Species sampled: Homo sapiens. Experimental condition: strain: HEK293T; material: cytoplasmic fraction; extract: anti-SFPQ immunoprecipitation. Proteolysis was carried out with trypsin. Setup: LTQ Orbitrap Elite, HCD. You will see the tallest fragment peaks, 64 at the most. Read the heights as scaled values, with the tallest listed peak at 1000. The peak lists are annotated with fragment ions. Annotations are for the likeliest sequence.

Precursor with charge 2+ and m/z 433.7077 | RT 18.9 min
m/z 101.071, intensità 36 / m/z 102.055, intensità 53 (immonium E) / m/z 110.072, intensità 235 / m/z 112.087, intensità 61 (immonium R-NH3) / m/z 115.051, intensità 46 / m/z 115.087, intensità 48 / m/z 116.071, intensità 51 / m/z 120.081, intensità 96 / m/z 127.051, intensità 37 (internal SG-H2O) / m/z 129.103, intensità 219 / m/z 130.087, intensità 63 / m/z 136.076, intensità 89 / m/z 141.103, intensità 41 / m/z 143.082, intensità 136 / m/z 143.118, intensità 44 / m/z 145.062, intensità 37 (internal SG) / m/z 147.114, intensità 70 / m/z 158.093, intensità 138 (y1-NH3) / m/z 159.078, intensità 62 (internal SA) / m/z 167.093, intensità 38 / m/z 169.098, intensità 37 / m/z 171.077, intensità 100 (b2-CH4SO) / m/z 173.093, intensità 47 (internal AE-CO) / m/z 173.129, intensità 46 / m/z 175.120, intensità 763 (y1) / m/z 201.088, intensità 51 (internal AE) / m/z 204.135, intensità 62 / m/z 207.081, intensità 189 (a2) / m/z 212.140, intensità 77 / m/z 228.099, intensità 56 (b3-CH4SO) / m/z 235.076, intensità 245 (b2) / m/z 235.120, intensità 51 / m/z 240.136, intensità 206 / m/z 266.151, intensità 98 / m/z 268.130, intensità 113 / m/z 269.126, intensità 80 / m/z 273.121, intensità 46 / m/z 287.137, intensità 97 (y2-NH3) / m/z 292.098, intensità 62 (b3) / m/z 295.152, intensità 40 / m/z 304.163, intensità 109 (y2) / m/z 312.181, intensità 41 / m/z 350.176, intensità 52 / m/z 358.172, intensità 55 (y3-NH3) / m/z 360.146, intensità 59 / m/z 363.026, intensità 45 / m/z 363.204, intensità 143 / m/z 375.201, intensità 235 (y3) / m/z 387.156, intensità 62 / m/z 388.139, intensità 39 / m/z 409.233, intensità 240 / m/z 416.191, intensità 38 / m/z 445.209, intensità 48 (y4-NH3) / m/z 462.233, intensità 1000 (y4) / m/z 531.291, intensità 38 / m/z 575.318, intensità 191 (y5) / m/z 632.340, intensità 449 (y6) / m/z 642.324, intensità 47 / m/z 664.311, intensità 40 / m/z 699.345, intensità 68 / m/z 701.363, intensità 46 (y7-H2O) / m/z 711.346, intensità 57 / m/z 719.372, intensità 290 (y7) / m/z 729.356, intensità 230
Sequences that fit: {"M[+15.9949]SGLSAER": "very strong, 99%"}
Calculated monoisotopic mass: 865.3964 Da
Mass error: +5.2 ppm
Share of listed intensity explained: 58%
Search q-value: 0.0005
Protein: Genetic suppressor element 1 (GSE1, Q14687)
Residues: 323-330
Species: Homo sapiens
Measured neutral mass: 865.401 Da
Order taken from the database: none